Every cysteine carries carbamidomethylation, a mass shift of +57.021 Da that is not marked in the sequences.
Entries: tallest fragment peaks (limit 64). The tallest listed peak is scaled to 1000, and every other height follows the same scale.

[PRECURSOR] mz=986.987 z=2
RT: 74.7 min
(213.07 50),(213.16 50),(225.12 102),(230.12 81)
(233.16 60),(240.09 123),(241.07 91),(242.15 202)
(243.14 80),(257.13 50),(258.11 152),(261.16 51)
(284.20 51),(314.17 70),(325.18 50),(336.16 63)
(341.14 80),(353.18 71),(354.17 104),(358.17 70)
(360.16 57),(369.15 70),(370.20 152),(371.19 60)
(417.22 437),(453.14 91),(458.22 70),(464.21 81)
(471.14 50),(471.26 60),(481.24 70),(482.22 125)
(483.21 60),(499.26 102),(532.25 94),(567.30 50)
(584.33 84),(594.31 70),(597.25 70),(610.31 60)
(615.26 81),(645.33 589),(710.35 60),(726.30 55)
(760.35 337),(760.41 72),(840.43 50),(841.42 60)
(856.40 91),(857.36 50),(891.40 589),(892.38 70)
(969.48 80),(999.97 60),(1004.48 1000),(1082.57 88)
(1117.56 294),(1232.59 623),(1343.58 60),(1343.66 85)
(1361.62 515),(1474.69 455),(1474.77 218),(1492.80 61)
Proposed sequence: LQQELEDILMDLDNQR
Confidence: 0.99
Modifications: none | Formula: C82H137N23O31S | Theoretical neutral mass: 1971.9572 Da | Matched intensity: 68% | Bonds covered: 12 of 15 | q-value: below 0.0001 | Neutral mass: 1971.959 Da
Fragment annotation: y3 +NQR 417.22, y4 +D 532.25, y5 +L 645.33, y6 +D 760.35, y7 +M 891.40, y8 +L 1004.48, y9 +I 1117.56, y10 +D 1232.59, y11 +E 1361.62, y12 +L 1474.69, b2 +LQ 242.15, b3 +Q 370.20, b4 +E 499.26, b7 +LED 856.40, b8 +I 969.48, b9 +L 1082.57, b2-NH3 225.12, b3-NH3 353.18, b4-H2O 481.24, b4-NH3 482.22, b5-H2O 594.31, a4 471.26, internal QQ 257.13, internal LMD 360.16

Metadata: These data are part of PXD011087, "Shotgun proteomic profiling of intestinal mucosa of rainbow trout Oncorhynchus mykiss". The sample originates from Oncorhynchus mykiss. Conditions of this sample: material: posterior intestinal mucosa; treatment: mock exposure (sterile tryptic soya broth); time: 3 days post exposure; extract: FASP tryptic digest. Digestion protease: trypsin. Recorded on TripleTOF 5600.